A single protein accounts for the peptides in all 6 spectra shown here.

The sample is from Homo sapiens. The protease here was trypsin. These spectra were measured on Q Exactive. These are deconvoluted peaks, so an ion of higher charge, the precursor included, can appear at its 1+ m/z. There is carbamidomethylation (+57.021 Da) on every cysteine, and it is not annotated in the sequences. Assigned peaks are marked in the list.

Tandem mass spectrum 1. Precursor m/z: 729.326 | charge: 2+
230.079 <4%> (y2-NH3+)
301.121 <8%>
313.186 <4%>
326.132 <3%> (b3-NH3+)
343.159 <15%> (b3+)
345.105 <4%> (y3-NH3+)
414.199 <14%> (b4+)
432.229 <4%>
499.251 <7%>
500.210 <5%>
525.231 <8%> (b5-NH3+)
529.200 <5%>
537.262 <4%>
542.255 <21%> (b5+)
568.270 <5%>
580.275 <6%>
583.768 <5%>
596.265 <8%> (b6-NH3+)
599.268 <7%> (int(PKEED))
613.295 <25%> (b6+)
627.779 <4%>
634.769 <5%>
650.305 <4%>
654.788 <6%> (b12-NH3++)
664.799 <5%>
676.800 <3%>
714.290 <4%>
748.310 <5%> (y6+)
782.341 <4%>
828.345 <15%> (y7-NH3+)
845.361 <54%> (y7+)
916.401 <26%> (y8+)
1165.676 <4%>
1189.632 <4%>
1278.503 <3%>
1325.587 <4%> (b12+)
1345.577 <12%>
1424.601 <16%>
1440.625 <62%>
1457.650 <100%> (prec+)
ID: LNDAQAPKEEDNN
Chance of being right: 99%

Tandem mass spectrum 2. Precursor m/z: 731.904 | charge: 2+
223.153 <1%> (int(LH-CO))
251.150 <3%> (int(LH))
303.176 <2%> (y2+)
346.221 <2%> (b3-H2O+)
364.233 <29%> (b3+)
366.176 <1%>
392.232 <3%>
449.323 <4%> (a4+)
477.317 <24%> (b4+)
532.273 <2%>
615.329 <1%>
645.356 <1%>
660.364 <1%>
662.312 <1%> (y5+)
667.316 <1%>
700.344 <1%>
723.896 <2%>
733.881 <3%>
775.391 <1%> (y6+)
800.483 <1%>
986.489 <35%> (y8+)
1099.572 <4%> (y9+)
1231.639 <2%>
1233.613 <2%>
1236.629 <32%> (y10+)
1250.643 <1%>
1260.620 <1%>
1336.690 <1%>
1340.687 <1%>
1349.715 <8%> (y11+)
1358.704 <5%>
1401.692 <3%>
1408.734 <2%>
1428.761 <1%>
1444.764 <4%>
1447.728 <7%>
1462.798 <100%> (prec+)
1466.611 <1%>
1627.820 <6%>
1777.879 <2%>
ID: ILHLPNLTEEQR
Chance of being right: 99%

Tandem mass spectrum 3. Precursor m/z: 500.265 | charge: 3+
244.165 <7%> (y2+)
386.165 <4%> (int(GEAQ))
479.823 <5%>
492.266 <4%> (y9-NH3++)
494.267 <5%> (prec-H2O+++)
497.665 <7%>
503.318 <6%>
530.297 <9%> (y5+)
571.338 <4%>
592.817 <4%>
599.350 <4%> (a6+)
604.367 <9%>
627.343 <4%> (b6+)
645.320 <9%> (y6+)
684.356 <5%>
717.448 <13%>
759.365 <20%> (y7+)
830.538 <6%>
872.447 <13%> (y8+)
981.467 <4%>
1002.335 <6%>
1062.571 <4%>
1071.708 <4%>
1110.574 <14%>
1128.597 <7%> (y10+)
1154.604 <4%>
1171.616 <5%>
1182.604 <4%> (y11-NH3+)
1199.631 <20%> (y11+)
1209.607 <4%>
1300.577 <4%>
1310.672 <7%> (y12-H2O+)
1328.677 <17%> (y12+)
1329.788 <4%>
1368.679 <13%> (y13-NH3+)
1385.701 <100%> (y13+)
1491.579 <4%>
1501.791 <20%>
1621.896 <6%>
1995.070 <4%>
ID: LGEAQKLNDSQAPK
Chance of being right: 99%

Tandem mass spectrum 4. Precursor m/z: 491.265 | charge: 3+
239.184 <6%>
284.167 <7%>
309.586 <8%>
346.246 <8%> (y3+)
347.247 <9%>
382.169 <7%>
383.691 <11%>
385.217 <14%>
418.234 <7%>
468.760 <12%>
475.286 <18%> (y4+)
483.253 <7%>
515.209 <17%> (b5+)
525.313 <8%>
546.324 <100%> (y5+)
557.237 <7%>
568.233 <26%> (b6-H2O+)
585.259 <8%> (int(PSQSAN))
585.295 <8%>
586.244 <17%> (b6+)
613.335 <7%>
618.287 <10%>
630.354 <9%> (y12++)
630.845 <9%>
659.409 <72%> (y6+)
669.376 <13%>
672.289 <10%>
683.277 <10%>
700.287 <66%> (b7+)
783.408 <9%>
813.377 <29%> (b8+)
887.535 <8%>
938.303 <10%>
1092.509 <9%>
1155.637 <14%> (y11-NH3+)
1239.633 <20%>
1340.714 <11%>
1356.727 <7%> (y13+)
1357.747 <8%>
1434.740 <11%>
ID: DPSQSANLLAEAKK
Chance of being right: 99%

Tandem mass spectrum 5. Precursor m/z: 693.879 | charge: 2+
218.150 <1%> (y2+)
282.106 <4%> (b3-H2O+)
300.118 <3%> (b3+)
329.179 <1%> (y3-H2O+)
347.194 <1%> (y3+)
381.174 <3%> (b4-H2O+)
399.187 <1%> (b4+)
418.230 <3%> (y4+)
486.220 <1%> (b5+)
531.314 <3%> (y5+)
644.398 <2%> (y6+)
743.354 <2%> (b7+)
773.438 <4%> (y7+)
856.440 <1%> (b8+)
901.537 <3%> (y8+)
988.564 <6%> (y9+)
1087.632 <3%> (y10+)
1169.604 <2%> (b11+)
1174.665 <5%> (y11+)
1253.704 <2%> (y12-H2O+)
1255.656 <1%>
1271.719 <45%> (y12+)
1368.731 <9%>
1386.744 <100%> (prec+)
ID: DPSVSKEILAEAK
Chance of being right: 99%

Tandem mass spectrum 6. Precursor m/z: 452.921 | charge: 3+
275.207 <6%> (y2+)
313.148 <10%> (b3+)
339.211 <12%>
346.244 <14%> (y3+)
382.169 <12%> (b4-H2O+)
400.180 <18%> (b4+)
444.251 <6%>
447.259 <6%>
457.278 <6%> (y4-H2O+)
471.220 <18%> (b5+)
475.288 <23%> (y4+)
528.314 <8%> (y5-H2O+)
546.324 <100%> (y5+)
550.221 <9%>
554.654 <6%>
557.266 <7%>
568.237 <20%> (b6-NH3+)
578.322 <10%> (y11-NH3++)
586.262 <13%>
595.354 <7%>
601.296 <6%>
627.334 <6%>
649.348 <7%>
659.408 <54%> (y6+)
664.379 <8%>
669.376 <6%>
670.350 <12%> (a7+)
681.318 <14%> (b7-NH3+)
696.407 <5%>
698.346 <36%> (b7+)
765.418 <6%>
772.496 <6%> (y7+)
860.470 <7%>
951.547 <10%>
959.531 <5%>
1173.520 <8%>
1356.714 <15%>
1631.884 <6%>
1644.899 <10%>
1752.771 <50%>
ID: PSQSANLLAEAKK
Chance of being right: 99%

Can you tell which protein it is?
Immunoglobulin G-binding protein A (spa, P38507, Staphylococcus aureus).

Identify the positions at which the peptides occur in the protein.
LGEAQKLNDSQAPK (79-92), DPSQSANLLAEAKK (190-203), PSQSANLLAEAKK (191-203), ILHLPNLTEEQR (285-296), DPSVSKEILAEAK (306-318), LNDAQAPKEEDNN (320-332).

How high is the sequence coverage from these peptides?
66 of its 508 residues (13%).